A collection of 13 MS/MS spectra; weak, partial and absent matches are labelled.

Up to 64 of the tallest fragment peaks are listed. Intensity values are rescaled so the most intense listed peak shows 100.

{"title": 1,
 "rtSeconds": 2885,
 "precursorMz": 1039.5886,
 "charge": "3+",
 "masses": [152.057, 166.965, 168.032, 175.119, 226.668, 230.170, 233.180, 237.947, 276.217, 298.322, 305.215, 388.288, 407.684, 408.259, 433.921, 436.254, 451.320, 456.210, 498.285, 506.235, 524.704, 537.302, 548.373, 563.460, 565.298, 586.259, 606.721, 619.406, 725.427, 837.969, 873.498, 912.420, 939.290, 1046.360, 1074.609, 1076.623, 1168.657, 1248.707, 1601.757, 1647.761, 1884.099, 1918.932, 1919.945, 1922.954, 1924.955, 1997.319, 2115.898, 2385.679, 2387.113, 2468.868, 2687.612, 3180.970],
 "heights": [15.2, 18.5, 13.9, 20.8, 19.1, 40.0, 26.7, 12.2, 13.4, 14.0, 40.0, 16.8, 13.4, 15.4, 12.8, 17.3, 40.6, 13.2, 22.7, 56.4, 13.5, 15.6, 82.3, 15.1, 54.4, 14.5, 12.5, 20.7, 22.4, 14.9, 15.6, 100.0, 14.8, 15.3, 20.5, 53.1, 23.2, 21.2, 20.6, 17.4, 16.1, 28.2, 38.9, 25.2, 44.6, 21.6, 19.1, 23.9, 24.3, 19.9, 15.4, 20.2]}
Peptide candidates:
1. [+304.2071]-MEPPASK[+304.2071]VPEVPTAPATDAAPK[+304.2071]: probable
Modified residues: a TMTpro tag on the N-terminus, a TMTpro tag on K7 and a TMTpro tag on K22; Share of listed intensity explained: 26%; Cleavages seen: 7 of 21
Interpreted peaks: 548.373 y2, 565.298 b2, 451.320 y1, 305.215 whole tag, 619.406 y3, 1074.609 y8, 436.254 b1, 537.302 a2, 408.259 a1, 837.969 b10++, 456.210 internal-PATDA

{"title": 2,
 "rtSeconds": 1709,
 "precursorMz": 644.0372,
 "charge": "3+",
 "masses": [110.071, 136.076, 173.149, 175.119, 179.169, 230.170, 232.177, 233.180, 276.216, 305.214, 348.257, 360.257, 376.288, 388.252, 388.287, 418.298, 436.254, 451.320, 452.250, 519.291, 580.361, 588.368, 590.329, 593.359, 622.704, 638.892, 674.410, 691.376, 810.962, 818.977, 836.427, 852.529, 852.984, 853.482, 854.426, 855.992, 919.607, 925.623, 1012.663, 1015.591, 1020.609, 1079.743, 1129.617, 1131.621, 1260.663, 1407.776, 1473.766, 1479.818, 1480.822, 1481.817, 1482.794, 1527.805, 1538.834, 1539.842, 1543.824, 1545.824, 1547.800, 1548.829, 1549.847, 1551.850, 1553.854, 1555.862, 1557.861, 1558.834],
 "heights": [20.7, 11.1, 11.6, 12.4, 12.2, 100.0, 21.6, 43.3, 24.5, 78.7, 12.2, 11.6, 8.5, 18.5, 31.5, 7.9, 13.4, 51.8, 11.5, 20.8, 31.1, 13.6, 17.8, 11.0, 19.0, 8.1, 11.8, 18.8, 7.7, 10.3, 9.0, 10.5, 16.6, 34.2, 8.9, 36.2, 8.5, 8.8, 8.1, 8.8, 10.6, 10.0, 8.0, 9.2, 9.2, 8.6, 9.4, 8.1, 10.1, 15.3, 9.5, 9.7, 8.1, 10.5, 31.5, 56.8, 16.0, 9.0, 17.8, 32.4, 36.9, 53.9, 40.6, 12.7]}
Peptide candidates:
1. [+304.2071]-MM[+15.9949]ATYK[+304.2071]EK[+304.2071]: uncertain
2. [+304.2071]-M[+15.9949]MATYK[+304.2071]EK[+304.2071]: outside chance
These differ only in where the modification sits.
Interpreted peaks, assuming the first: 305.214 whole tag, 451.320 y1, 580.361 y2, 519.291 b2-CH4SO, 622.704 p-CH4SO+++, 691.376 b4-CH4SO, 590.329 b3-CH4SO, 588.368 y4++, 436.254 b1, 674.410 y6++, 136.076 imm(Y), 1012.663 y3, 638.892 y5++

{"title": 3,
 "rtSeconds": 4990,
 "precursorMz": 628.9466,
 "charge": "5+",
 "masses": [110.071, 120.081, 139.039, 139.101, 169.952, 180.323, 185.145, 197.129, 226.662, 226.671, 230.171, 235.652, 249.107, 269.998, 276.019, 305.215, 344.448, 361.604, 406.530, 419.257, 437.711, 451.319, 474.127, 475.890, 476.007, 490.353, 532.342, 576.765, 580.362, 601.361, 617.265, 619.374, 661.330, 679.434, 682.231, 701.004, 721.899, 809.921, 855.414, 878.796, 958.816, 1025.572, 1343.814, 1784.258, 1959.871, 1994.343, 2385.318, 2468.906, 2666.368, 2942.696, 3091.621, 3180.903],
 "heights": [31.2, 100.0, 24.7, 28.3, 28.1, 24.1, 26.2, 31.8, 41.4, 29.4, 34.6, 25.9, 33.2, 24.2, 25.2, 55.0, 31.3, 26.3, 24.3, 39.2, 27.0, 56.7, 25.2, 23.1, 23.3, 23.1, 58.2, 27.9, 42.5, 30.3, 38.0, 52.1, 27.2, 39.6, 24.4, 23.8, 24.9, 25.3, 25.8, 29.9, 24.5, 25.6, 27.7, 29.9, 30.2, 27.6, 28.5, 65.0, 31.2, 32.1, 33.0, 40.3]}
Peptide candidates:
1. [+304.2071]-NLSPVVSNELLEQAFSQFGPVEK[+304.2071]: probable
Modified residues: a TMTpro tag on the N-terminus and a TMTpro tag on K23; Share of listed intensity explained: 27%; Cleavages seen: 6 of 22
Interpreted peaks: 120.081 imm(F), 532.342 b2, 451.319 y1, 305.215 whole tag, 619.374 b3, 580.362 y2, 679.434 y3, 419.257 b1, 601.361 b3-H2O

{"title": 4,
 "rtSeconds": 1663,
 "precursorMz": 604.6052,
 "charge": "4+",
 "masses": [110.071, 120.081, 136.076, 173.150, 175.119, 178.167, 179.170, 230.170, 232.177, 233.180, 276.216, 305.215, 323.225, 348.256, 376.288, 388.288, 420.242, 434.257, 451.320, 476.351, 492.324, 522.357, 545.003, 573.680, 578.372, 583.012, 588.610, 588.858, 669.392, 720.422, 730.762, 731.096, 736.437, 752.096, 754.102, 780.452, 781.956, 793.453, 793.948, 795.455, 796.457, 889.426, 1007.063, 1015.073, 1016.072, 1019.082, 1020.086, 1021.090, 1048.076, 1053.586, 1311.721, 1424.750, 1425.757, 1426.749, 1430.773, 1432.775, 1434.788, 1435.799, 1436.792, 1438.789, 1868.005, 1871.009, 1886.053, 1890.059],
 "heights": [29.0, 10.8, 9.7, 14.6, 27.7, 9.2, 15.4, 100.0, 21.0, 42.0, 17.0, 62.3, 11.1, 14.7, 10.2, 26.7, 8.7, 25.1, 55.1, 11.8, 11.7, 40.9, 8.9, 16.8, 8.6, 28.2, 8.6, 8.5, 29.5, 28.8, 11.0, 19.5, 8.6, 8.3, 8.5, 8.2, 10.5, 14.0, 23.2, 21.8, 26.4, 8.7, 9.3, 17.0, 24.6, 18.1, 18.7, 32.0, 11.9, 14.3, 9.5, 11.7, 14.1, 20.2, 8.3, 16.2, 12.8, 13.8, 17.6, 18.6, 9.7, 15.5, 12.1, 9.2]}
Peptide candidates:
1. [+304.2071]-EK[+304.2071]GK[+304.2071]FEDM[+15.9949]AK[+304.2071]: probable
Modified residues: a TMTpro tag on the N-terminus, a TMTpro tag on K2, a TMTpro tag on K4, oxidation on M8 and a TMTpro tag on K10; Share of listed intensity explained: 24%; Cleavages seen: 4 of 9
Interpreted peaks: 305.215 whole tag, 451.320 y1, 522.357 y2, 669.392 y3, 720.422 y4-CH4SO, 583.012 b7+++, 434.257 b1, 120.081 imm(F), 588.610 p-CH4SO++++, 588.858 p-CH4SO++++ 13C

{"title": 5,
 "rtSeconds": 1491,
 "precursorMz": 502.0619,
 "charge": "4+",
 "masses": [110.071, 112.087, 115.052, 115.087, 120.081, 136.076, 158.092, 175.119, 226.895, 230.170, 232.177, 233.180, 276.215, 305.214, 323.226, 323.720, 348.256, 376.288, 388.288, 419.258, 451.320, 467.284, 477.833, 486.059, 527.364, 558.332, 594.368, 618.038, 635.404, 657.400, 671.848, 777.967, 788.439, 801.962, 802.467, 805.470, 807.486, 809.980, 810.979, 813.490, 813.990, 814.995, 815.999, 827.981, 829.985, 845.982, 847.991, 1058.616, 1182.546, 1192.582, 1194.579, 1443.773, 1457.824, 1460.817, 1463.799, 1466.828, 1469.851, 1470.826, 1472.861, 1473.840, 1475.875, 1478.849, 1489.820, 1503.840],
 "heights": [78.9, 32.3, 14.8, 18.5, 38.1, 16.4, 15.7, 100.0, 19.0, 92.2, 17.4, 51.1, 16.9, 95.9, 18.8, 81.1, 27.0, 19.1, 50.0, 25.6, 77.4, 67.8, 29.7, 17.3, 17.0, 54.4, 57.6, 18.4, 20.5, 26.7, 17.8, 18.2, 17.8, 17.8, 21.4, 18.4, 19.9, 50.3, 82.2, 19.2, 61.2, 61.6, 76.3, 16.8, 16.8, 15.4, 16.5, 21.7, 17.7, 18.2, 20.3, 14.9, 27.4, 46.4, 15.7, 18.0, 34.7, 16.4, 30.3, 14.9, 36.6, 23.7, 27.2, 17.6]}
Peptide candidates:
1. [+304.2071]-NRVMM[+15.9949]VAK[+304.2071]K[+304.2071]: probable
Modified residues: a TMTpro tag on the N-terminus, oxidation on M5, a TMTpro tag on K8 and a TMTpro tag on K9; Share of listed intensity explained: 21%; Cleavages seen: 5 of 8
Interpreted peaks: 305.214 whole tag, 451.320 y1, 558.332 b2-NH3, 112.087 imm(R-NH3), 477.833 y3++, 657.400 b3-NH3, 419.258 b1, 1058.616 b7-CH4SO, 805.470 b4, 777.967 b8++, 788.439 b4-NH3, 486.059 p-CH4SO++++, 527.364 y4++

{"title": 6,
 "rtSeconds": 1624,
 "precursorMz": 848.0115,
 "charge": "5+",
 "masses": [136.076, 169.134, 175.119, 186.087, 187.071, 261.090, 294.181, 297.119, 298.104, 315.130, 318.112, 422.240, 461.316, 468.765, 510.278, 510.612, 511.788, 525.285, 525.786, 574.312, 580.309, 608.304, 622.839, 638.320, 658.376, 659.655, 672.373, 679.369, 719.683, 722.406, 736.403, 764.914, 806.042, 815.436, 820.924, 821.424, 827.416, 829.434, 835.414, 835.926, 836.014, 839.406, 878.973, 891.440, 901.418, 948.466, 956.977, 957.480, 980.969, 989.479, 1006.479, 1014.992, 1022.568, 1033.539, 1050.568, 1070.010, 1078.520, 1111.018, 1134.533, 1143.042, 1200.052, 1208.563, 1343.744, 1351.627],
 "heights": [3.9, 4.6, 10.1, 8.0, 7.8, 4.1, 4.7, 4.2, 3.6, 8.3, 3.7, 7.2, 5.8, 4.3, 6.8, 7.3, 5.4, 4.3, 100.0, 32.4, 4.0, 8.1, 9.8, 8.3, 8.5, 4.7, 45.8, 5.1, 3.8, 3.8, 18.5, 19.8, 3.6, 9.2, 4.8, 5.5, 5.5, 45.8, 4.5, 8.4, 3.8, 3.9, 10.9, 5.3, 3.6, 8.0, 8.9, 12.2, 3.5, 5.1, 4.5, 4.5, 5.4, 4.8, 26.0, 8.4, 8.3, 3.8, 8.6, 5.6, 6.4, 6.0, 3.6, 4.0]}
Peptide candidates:
1. [+304.2071]-RPQYSNPPVQGEVMEGADNQGAGEQGRPVRQNM[+15.9949]YR: uncertain
2. [+304.2071]-RPQYSNPPVQGEVM[+15.9949]EGADNQGAGEQGRPVRQNMYR: outside chance
These differ only in where the modification sits.
Interpreted peaks, assuming the first: 525.786 b6++, 829.434 b12++, 672.373 b9++, 574.312 b7++, 1050.568 b6, 764.914 b11++, 736.403 b10++, 878.973 b13++, 175.119 y1, 622.839 b8++, 315.130 internal-QGE, 638.320 y10-NH3++, 608.304 internal-PPVQGE, 186.087 internal-QG, 187.071 internal-GE, 422.240 internal-PPVQ, 461.316 b1, 821.424 b12-NH3++ 13C, 1022.568 a6, 820.924 b12-NH3++, 1033.539 b6-NH3, 659.655 y17+++, 294.181 internal-PPV, 468.765 b5++, 297.119 internal-QGE-H2O, 261.090 internal-ME, 136.076 imm(Y), 318.112 internal-MEG, 1343.744 b9

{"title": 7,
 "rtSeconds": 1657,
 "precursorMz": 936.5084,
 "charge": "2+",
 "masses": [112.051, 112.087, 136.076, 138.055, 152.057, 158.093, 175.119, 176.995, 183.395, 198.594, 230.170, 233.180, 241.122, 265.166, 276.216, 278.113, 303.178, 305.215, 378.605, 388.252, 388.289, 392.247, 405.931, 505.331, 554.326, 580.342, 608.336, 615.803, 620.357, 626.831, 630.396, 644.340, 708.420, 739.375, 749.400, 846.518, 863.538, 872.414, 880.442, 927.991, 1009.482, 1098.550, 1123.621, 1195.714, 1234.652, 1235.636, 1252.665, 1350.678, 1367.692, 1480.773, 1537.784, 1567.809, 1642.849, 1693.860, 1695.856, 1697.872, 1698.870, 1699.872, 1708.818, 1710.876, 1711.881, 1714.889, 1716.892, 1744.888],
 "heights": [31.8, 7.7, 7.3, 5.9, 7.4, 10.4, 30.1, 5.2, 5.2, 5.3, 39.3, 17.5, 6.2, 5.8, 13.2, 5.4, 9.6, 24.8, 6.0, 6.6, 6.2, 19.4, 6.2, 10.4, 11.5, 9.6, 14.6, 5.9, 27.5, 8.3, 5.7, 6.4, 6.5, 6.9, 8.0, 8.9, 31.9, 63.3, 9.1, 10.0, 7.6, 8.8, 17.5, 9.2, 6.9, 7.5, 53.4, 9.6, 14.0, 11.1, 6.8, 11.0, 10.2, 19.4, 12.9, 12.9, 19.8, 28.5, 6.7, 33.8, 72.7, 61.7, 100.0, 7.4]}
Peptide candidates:
1. [+304.2071]-SLDEMEK[+304.2071]QQR: secure
Modified residues: a TMTpro tag on the N-terminus and a TMTpro tag on K7; Share of listed intensity explained: 31%; Cleavages seen: 8 of 9
Interpreted peaks: 1252.665 y7, 863.538 y4, 175.119 y1, 620.357 b3, 305.215 whole tag, 392.247 b1, 1123.621 y6, 1367.692 y8, 1480.773 y9, 158.093 y1-NH3, 505.331 b2, 927.991 p-NH3++, 303.178 y2, 880.442 b5, 846.518 y4-NH3, 626.831 y7++, 749.400 b4, 112.087 imm(R-NH3), 1009.482 b6, 1235.636 y7-NH3, 1234.652 y7-H2O

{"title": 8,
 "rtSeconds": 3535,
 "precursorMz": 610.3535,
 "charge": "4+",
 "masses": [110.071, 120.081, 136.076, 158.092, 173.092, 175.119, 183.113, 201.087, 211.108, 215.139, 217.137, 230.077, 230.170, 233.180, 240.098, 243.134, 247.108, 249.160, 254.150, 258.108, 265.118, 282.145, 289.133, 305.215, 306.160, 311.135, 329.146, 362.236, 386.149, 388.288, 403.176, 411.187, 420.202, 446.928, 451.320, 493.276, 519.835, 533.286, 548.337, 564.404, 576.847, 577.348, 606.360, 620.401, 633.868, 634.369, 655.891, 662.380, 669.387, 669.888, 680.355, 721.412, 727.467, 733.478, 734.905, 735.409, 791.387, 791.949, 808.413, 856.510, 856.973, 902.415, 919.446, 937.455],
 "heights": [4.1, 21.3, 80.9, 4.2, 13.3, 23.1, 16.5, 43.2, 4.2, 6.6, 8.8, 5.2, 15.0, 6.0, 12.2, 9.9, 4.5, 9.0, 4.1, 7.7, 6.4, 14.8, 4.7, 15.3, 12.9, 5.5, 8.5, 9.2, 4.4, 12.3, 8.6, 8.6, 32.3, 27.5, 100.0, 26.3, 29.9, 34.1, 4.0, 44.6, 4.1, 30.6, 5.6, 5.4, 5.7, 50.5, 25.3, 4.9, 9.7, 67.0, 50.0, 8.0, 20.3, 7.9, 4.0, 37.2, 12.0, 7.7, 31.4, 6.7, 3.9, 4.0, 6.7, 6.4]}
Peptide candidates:
1. [+304.2071]-GMLK[+304.2071]DNAMLEYLK[+304.2071]: secure
Modified residues: a TMTpro tag on the N-terminus, a TMTpro tag on K4 and a TMTpro tag on K13; Share of listed intensity explained: 50%; Cleavages seen: 12 of 12
Interpreted peaks: 451.320 y1, 136.076 imm(Y), 669.888 b7++, 634.369 b6++, 564.404 y2, 735.409 b8++, 577.348 b5++, 519.835 b4++, 493.276 b2, 727.467 y3, 305.215 whole tag, 243.134 internal-LE, 362.236 b1, 791.949 b9++, 856.510 y4, 215.139 internal-LE-CO, 606.360 b3, 230.077 internal-DN, 662.380 internal-K[+304.2071]DN, 548.337 internal-K[+304.2071]D

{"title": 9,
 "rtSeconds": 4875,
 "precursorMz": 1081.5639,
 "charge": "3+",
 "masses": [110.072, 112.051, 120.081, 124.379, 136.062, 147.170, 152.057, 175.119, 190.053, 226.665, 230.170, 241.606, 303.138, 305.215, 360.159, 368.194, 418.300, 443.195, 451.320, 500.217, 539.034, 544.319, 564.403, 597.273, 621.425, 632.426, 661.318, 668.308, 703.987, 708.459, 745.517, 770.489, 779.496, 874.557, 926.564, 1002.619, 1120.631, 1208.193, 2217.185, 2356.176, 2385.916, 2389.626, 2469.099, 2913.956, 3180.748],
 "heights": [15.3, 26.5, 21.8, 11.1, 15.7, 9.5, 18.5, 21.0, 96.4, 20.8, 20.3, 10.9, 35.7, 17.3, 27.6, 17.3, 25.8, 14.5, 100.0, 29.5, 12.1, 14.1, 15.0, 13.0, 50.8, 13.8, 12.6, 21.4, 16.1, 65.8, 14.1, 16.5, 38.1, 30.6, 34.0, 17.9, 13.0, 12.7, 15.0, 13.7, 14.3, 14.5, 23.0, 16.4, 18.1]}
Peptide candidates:
1. [+42.0106]-M[+15.9949]LGTGPAAATTAATTSSNVSVLQQFASGLK[+304.2071]: probable
Modified residues: acetylation on the N-terminus, oxidation on M1 and a TMTpro tag on K30; Share of listed intensity explained: 54%; Cleavages seen: 9 of 29
Interpreted peaks: 451.320 y1, 190.053 b1, 708.459 y4, 621.425 y3, 779.496 y5, 303.138 b2, 926.564 y6, 500.217 b5-H2O, 360.159 b3, 120.081 imm(F), 668.308 b7-H2O, 305.215 whole tag, 564.403 y2, 443.195 b4-H2O, 597.273 b6-H2O

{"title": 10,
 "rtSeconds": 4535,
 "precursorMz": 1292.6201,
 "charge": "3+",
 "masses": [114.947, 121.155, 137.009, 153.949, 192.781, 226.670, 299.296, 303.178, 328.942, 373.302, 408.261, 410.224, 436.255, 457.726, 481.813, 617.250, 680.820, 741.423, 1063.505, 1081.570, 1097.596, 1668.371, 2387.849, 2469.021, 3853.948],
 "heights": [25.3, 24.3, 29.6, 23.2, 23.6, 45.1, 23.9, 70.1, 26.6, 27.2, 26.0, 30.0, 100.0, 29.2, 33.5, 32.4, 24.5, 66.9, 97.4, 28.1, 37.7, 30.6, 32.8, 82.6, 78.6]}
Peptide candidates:
1. [+304.2071]-MPGQTEDPAELM[+15.9949]LENYDTM[+15.9949]YLLDQPVLEQR: uncertain
Interpreted peaks: 436.255 b1, 1063.505 b7, 303.178 y2, 741.423 y6, 1097.596 y9, 408.261 a1

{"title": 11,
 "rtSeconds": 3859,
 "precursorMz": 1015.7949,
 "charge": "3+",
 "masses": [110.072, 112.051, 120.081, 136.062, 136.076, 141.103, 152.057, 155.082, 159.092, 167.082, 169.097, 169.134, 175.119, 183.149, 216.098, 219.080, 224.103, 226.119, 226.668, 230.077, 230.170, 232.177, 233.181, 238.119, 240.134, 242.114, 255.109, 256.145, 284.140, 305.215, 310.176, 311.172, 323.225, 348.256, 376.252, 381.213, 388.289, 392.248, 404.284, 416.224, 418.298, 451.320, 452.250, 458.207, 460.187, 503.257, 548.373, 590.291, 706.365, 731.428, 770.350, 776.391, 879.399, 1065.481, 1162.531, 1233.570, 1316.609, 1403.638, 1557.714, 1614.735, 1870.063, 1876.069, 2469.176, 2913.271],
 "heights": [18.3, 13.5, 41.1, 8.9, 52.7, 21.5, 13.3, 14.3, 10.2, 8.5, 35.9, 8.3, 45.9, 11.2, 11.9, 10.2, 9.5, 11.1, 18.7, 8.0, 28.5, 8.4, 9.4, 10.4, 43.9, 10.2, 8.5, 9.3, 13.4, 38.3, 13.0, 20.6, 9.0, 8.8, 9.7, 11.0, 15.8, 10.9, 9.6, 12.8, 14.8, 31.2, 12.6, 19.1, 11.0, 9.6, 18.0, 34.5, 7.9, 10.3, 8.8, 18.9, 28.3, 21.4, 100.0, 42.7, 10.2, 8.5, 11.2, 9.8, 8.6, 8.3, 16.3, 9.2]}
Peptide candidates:
1. [+42.0106]-AVPAAAM[+15.9949]GPSALGQSGPGSM[+15.9949]APWCSVSSGPSR: probable
Modified residues: acetylation on the N-terminus, oxidation on M7 and oxidation on M20; Share of listed intensity explained: 45%; Cleavages seen: 12 of 31
Interpreted peaks: 1162.531 y11, 175.119 y1, 240.134 internal-PAA, 1233.570 y12, 590.291 y6, 879.399 y9, 1065.481 y10, 311.172 internal-PAAA, 458.207 internal-PAAAM[+15.9949], 776.391 y8, 310.176 b3, 416.224 y4, 452.250 b5, 1557.714 y16-CH4SO, 460.187 internal-PGSM[+15.9949]A, 381.213 b4, 1316.609 y13-CH4SO, 159.092 imm(W), 242.114 internal-GPS, 1614.735 y17-CH4SO, 503.257 y5, 224.103 internal-GPS-H2O, 1403.638 y14-CH4SO

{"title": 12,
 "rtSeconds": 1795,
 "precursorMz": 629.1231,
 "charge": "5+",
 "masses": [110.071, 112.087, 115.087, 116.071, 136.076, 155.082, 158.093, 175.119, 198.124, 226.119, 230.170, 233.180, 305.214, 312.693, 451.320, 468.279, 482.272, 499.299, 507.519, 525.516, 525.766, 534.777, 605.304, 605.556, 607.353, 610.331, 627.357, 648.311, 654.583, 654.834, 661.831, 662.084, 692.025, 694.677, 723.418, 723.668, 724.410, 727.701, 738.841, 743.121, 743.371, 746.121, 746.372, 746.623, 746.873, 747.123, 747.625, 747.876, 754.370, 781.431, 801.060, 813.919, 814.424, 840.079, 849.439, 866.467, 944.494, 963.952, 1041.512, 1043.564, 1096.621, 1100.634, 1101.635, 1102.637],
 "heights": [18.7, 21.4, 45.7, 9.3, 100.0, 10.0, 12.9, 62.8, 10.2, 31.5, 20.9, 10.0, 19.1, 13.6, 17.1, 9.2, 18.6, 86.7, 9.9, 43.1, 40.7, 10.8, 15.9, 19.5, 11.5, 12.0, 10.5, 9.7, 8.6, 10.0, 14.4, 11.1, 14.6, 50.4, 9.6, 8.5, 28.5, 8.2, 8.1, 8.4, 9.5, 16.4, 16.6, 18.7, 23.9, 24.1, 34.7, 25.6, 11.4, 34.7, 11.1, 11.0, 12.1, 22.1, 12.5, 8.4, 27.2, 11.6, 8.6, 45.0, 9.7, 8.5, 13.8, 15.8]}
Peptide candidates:
1. [+304.2071]-YRPSMEGYRAPSRQDVYGPQPQVR: secure
Modified residues: a TMTpro tag on the N-terminus; Share of listed intensity explained: 53%; Cleavages seen: 12 of 23
Interpreted peaks: 136.076 imm(Y), 499.299 y4, 175.119 y1, 1043.564 y9, 525.766 b6-H2O++, 781.431 y7, 226.119 internal-PQ, 724.410 y6, 944.494 y8, 840.079 y22+++, 112.087 imm(R-NH3), 305.214 whole tag, 482.272 y4-NH3, 692.025 y18+++, 312.693 b2++, 158.093 y1-NH3, 849.439 y15++, 814.424 y14++ 13C, 610.331 y5-NH3, 607.353 b2-NH3, 813.919 y14++, 534.777 b6++, 627.357 y5, 198.124 internal-PQ-CO, 155.082 internal-GP, 468.279 b1, 1041.512 b15-NH3++

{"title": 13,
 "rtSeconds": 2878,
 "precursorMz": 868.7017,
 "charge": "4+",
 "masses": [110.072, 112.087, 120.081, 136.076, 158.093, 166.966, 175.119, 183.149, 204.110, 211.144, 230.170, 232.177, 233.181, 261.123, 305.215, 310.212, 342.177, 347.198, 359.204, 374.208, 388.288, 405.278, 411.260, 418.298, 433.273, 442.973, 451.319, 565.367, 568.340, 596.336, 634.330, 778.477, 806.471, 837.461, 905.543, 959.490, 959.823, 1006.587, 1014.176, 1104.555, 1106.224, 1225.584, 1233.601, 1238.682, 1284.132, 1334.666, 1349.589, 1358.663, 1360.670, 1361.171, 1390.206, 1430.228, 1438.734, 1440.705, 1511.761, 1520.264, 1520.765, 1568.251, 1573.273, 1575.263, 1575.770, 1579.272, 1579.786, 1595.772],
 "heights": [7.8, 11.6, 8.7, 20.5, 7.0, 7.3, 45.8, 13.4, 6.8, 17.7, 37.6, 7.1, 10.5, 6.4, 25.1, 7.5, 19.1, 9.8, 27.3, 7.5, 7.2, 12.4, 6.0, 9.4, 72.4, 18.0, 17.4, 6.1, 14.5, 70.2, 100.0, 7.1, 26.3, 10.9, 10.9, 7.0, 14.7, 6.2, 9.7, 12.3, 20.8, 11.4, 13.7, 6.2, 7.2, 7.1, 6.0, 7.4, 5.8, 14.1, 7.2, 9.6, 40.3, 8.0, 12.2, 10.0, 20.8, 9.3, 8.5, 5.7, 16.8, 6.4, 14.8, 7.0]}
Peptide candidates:
1. [+304.2071]-QYPLVTPNEERNVMEEGK[+304.2071]DFQPSR: probable
Modified residues: a TMTpro tag on the N-terminus and a TMTpro tag on K18; Share of listed intensity explained: 68%; Cleavages seen: 10 of 23
Interpreted peaks: 634.330 y5, 433.273 b1, 596.336 b2, 175.119 y1, 1438.734 y22++, 359.204 y3, 806.471 b4, 305.215 whole tag, 1520.765 y23++ 13C, 136.076 imm(Y), 342.177 y3-NH3, 211.144 internal-PL, 959.823 y22+++ 13C, 568.340 a2, 1233.601 y18++, 183.149 internal-PL-CO, 405.278 a1, 1511.761 y23-NH3++, 112.087 imm(R-NH3), 905.543 b5, 1520.264 y23++, 1430.228 y22-NH3++, 120.081 imm(F), 374.208 internal-YPL, 310.212 internal-PLV, 1390.206 y21++, 1284.132 y19++, 778.477 a4, 158.093 y1-NH3, 959.490 y22+++, 261.123 internal-YP, 1006.587 b6, 1238.682 y8, 411.260 internal-PLVT

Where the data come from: This one is from Homo sapiens. Sample details: strain: LNCaP; material: nuclear lysate. enzyme=trypsin. MS2 spectra: HCD, acquired on Orbitrap Exploris 480.